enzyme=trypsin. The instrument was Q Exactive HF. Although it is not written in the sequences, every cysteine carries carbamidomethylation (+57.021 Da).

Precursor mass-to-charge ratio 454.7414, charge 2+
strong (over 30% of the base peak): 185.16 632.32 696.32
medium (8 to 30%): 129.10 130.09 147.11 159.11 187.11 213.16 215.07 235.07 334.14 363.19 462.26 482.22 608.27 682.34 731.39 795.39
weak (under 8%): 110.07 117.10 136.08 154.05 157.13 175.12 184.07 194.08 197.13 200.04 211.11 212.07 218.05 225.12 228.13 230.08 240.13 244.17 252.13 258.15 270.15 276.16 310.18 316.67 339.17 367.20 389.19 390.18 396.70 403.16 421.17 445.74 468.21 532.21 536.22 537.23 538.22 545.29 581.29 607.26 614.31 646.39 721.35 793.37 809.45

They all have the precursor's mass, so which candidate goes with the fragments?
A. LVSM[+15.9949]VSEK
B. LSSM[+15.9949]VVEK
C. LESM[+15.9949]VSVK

Option: A; peptide: LVSM[+15.9949]VSEK.

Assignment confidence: firm, 99%
Fragment ions:
y1+	147.11
y2+	276.16
y3+	363.19
y4+	462.26
y6+	696.32
y7+	795.39
b2+	213.16
y1-H2O+	129.10
y1-NH3+	130.09
y2-H2O+	258.15
y5-CH4SO+	545.29
y6-CH4SO+	632.32
y7-CH4SO+	731.39
y7-H2O++	389.19
a2+	185.16
precursor-H2O++	445.74
internal VS-CO	159.11
internal VS	187.11
internal SM[+15.9949]	235.07
internal VSM[+15.9949]	334.14
internal SM[+15.9949]VS	421.17